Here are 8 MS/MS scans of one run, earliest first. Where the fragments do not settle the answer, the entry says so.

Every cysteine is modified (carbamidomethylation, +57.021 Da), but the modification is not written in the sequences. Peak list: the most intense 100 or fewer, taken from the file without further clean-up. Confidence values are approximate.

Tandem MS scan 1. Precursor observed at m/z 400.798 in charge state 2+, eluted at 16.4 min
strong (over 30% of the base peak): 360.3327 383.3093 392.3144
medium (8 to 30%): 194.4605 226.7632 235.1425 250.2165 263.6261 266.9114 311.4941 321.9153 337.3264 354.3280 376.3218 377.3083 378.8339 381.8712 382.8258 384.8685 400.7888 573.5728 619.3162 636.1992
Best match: not identified

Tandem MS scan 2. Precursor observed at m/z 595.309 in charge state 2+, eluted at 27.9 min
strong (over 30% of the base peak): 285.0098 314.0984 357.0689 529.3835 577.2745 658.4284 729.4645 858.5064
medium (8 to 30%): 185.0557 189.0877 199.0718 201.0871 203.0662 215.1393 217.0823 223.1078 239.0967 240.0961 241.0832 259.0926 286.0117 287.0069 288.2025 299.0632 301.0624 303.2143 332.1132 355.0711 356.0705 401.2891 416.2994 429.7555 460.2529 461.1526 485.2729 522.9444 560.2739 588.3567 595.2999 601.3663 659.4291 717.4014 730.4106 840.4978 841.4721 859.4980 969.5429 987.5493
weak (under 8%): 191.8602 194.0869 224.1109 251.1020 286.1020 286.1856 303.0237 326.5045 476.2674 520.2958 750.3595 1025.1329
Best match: DSEEAEIIRK
Probability correct: 99%
Bond coverage: 7 of 9
Peak labels: 303.2143 y2, 416.2994 y3, 529.3835 y4, 658.4284 y5, 729.4645 y6, 858.5064 y7, 429.7555 y7++, 987.5493 y8, 203.0662 b2, 332.1132 b3, 461.1526 b4, 286.1856 y2-NH3, 840.4978 y7-H2O, 841.4721 y7-NH3, 969.5429 y8-H2O, 485.2729 y8-H2O++, 185.0557 b2-H2O, 314.0984 b3-H2O, 189.0877 internal-SE-CO, 199.0718 internal-SE-H2O, 201.0871 internal-EA, 217.0823 internal-SE, 241.0832 internal-EE-H2O, 259.0926 internal-EE, 659.4291 y5 iso1

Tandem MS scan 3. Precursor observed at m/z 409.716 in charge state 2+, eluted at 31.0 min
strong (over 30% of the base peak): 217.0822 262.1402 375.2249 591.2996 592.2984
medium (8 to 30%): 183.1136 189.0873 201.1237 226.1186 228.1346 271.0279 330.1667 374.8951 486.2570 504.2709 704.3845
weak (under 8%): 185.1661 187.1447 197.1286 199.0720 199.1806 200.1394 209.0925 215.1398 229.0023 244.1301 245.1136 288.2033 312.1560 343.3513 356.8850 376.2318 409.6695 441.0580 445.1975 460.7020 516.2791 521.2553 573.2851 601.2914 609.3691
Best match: unknown

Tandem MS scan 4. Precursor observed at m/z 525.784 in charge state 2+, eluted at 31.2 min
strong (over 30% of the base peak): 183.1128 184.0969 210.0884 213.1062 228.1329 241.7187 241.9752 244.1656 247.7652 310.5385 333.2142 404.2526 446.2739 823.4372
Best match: INAANYASVK
Probability correct: 90%
Bond coverage: 3 of 9
Peak labels: 333.2142 y3, 404.2526 y4, 823.4372 y8, 228.1329 b2

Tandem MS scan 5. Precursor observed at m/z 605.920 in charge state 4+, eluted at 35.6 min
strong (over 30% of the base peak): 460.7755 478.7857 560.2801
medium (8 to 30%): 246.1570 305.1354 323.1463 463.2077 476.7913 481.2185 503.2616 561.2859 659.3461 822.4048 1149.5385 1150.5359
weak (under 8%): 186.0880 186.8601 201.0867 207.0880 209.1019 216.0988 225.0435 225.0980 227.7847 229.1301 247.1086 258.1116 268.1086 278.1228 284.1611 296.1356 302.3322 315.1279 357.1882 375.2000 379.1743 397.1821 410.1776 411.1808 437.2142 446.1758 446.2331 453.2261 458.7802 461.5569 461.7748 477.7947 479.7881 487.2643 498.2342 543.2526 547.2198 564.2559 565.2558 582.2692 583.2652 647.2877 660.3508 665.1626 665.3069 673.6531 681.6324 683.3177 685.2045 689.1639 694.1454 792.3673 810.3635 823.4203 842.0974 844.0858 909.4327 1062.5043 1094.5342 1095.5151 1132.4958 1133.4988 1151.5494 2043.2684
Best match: no confident match

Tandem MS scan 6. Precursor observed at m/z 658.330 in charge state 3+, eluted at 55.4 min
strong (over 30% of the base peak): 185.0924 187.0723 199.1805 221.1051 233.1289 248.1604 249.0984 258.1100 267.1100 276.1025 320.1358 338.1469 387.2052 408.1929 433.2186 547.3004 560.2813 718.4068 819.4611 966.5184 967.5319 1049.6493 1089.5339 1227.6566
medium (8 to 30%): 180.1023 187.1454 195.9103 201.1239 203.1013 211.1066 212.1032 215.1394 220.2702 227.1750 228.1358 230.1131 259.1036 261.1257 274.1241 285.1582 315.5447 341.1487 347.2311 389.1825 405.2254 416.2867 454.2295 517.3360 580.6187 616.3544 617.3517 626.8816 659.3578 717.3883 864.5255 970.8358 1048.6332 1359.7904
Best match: DAATIM[Oxidation]QPYFTSNGLVTK
Probability correct: 90%
Bond coverage: 8 of 17
Peak labels: 248.1604 y2, 347.2311 y3, 517.3360 y5, 718.4068 y7, 819.4611 y8, 966.5184 y9, 187.0723 b2, 258.1100 b3, 341.1487 b4-H2O, 454.2295 b5-H2O, 230.1131 a3, 259.1036 internal-SNG, 285.1582 internal-NGL, 389.1825 internal-QPY, 408.1929 internal-PYF

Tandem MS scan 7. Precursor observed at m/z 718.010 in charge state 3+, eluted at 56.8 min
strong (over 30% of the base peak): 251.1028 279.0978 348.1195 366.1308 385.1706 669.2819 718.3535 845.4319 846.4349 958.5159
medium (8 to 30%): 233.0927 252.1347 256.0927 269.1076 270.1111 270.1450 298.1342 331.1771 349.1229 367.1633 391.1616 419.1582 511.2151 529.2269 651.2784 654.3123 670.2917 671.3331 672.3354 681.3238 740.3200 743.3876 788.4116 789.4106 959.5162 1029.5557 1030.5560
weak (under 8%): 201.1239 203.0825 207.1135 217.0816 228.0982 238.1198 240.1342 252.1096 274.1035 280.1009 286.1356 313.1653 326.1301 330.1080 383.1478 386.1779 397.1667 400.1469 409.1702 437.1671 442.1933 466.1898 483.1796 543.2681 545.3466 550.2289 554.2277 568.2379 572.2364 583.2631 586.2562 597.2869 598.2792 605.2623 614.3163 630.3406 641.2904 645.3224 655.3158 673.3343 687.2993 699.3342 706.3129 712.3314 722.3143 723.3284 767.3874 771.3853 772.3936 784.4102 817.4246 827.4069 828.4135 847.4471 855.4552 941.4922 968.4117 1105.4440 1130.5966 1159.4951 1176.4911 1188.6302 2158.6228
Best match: not identified

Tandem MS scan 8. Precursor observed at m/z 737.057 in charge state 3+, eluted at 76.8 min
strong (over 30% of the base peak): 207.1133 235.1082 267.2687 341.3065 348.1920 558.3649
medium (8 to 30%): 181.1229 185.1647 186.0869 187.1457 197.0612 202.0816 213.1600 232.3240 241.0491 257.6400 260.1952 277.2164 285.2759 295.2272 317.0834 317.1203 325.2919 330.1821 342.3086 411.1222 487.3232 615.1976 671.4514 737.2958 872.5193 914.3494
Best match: SFLVLGFSNENESNIANIIK
Probability correct: 90%
Bond coverage: 8 of 19
Peak labels: 260.1952 y2, 187.1457 y3++, 487.3232 y4, 558.3649 y5, 671.4514 y6, 872.5193 y8, 235.1082 b2, 348.1920 b3, 330.1821 b3-H2O, 207.1133 a2, 185.1647 internal-LV-CO, 186.0869 internal-AN, 202.0816 internal-SN, 213.1600 internal-LV

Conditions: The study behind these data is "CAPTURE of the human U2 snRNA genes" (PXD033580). The sample analysed here came from Homo sapiens. Experimental condition: strain: HEK293 stably expressing dCas9BAP and BirA; material: crosslinked chromatin; treatment: PSE guide RNA (G6); time: 24 h after guide transfection; extract: streptavidin pull-down of biotinylated dCas9. Proteins were proteolysed with trypsin. Precursors were fragmented using HCD; instrument: Q Exactive.